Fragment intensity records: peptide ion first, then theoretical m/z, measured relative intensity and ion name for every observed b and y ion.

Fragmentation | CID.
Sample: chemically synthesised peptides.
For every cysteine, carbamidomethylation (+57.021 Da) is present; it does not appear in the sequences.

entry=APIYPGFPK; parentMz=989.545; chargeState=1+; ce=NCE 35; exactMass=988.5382
idx	Ion m/z	height	label
1	282.1812	1	b3
2	391.2340	4	y3
3	445.2445	4	b4
4	448.2554	3	y4
5	542.2973	1	b5
6	545.3082	100	y5
7	599.3188	6	b6
8	708.3715	40	y6
9	746.3872	63	b7
10	821.4556	6	y7
11	843.4399	2	b8
12	918.5084	4	y8
$$$$

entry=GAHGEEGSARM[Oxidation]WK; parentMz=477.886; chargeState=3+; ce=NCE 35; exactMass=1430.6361
idx	Ion m/z	height	label
1	147.1128	2	y1
2	167.0997	1	y2++
3	226.5981	1	b5++
4	266.1248	14	b3
5	291.1194	1	b6++
6	318.6679	1	y4++
7	319.6301	1	b7++
8	323.1462	3	b4
9	333.1921	2	y2
10	354.1865	2	y5++
11	363.1461	1	b8++
12	397.7025	1	y6++
13	398.6646	1	b9++
14	426.2133	34	y7++
15	452.1888	6	b5
16	480.2275	1	y3
17	490.7346	16	y8++
18	550.2329	8	b11++
19	555.2559	11	y9++
20	581.2314	11	b6
21	583.7666	100	y10++
22	636.3286	1	y4
23	638.2529	2	b7
24	643.2726	11	b12++
25	652.2960	47	y11++
26	707.3657	2	y5
27	725.2849	1	b8
28	794.3978	1	y6
29	796.3220	1	b9
30	851.4193	1	y7
31	952.4232	1	b10
32	980.4619	1	y8
33	1099.4585	1	b11
34	1109.5044	1	y9
35	1166.5259	1	y10
$$$$

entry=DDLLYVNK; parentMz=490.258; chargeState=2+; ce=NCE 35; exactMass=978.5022
idx	Ion m/z	height	label
1	147.1128	1	y1
2	231.0612	14	b2
3	261.1557	10	y2
4	262.1474	1	y4++
5	318.6894	1	y5++
6	344.1452	28	b3
7	360.2242	25	y3
8	375.2314	4	y6++
9	432.7449	1	y7++
10	457.2293	49	b4
11	523.2875	100	y4
12	620.2926	20	b5
13	636.3715	70	y5
14	719.3610	14	b6
15	749.4556	30	y6
16	833.4039	4	b7
17	864.4825	1	y7
$$$$

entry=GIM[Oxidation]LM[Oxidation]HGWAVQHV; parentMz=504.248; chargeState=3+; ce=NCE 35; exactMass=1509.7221
idx	Ion m/z	height	label
1	171.1128	4	b2
2	192.1055	1	y3++
3	241.6397	1	y4++
4	255.1452	1	y2
5	277.1583	1	y5++
6	318.1482	5	b3
7	358.1669	1	b6++
8	370.1979	1	y6++
9	383.2037	2	y3
10	398.7086	1	y7++
11	431.2323	2	b4
12	467.2381	4	y8++
13	479.7173	29	b8++
14	482.2722	5	y4
15	515.2359	3	b9++
16	540.7558	9	y9++
17	553.3093	7	y5
18	564.7701	1	b10++
19	578.2676	1	b5
20	597.2979	25	y10++
21	628.7994	1	b11++
22	670.8156	100	y11++
23	697.3288	4	b12++
24	715.3266	1	b6
25	727.3576	19	y12++
26	739.3886	1	y6
27	772.3480	1	b7
28	796.4100	1	y7
29	933.4689	1	y8
30	958.4274	1	b8
31	1029.4645	1	b9
32	1080.5044	1	y9
$$$$

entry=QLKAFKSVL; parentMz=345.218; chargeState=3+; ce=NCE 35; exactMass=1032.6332
idx	Ion m/z	height	label
1	132.1019	100	y1
2	185.6261	1	b3++
3	221.1446	1	b4++
4	231.1703	4	y2
5	242.1499	5	b2
6	297.1865	12	y5++
7	318.2024	11	y3
8	358.7263	2	b6++
9	370.2449	6	b3
10	396.7525	21	y7++
11	402.2423	2	b7++
12	441.2820	2	b4
13	446.2973	32	y4
14	451.7766	75	b8++
15	453.2946	26	y8++
16	588.3504	8	b5
17	593.3657	8	y5
18	664.4028	2	y6
19	716.4454	1	b6
$$$$